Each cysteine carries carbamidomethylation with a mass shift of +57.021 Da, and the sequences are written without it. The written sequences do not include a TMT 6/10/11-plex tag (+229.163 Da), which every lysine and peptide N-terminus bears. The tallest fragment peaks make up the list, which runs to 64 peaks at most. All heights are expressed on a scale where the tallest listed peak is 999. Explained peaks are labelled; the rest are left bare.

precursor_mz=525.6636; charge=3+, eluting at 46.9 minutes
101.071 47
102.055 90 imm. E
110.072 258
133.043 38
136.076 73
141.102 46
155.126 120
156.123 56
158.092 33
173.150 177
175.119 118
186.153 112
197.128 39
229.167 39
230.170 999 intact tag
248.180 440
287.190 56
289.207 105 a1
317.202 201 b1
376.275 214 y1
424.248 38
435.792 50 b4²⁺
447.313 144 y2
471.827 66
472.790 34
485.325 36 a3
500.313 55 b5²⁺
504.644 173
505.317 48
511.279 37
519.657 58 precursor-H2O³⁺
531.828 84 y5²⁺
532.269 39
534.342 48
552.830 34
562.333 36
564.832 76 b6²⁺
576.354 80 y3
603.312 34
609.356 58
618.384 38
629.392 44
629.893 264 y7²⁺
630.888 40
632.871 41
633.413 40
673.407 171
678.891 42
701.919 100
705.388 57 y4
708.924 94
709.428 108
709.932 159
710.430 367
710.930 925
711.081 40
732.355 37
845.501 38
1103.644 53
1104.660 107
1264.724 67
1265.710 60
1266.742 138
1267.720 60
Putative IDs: {"SPVKEEAK": "99%"}
Modifications: only the fixed ones | Elemental formula: C62[13C]12H126N13[15N]3O20 | Intensity explained: 33% | Backbone bonds with an ion: 6 of 7 | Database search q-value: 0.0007

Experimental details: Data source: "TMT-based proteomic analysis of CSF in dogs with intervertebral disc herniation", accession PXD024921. Biological source: Canis lupus familiaris. Sample conditions: material: cerebrospinal fluid; multiplexed groups: intervertebral disc herniation and healthy control, with pooled internal standard. Proteolytic enzyme: trypsin. Run on Q Exactive Plus.